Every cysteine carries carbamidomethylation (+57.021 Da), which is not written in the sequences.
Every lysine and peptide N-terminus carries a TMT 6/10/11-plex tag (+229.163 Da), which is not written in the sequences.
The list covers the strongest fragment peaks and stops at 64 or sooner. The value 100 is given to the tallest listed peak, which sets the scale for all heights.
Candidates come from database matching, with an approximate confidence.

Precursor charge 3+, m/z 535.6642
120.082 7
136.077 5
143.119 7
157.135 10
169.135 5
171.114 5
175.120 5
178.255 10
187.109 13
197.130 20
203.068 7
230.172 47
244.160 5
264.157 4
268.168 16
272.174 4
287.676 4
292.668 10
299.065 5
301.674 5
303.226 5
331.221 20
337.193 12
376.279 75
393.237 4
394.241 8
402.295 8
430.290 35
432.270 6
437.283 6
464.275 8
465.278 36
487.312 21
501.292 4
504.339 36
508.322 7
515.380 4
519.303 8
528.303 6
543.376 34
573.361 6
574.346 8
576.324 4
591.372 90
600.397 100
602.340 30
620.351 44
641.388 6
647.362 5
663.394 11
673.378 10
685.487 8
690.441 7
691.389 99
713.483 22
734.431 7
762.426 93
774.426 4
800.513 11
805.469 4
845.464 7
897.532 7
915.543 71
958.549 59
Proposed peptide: TVLGLSN[+0.9840]VSQK
Probability: 99%
Chemical formula: C65[13C]8H127N15[15N]2O22 | Theoretical neutral mass: 1603.9551 Da | Precursor mass error: +9.8 ppm | Intensity explained: 53% | Bonds covered: 10 of 10 | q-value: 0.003 | Protein: Dihydropteroate synthase DHPS (Dhaf_2792, B8FX97) | Protein positions: 195-205 | Order taken from the database: none
Fragment matches:
120.082 7 ?
136.077 5 ?
143.119 7 internal LG-CO
157.135 10 ?
169.135 5 ?
171.114 5 internal LG
175.120 5 ?
178.255 10 ?
187.109 13 internal VS
197.130 20 ?
203.068 7 internal SN[+0.9840]
230.172 47 whole tag
244.160 5 y2-NH3^2+
264.157 4 ?
268.168 16 ?
272.174 4 ?
287.676 4 y3-NH3^2+
292.668 10 ?
299.065 5 ?
301.674 5 ?
303.226 5 a1
331.221 20 b1
337.193 12 ?
376.279 75 y1
393.237 4 ?
394.241 8 ?
402.295 8 a2
430.290 35 b2
432.270 6 ?
437.283 6 ?
464.275 8 ?
465.278 36 ?
487.312 21 y2-NH3
501.292 4 ?
504.339 36 y2
508.322 7 ?
515.380 4 a3
519.303 8 ?
528.303 6 ?
543.376 34 b3
573.361 6 y3-H2O
574.346 8 y3-NH3
576.324 4 ?
591.372 90 y3
600.397 100 b4
602.340 30 ?
620.351 44 ?
641.388 6 ?
647.362 5 ?
663.394 11 ?
673.378 10 ?
685.487 8 a5
690.441 7 y4
691.389 99 ?
713.483 22 b5
734.431 7 ?
762.426 93 ?
774.426 4 ?
800.513 11 b6
805.469 4 y5
845.464 7 ?
897.532 7 b7-H2O
915.543 71 b7
958.549 59 ?

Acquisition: Source organism: Desulfitobacterium hafniense DCB-2. The sample: strain: DCB-2; material: cells; extract: OFF-Gel peptide fraction; fraction: 06. Enzyme used for proteolysis: trypsin. For these measurements the instrument was Orbitrap Fusion Lumos and fragmentation was done by HCD.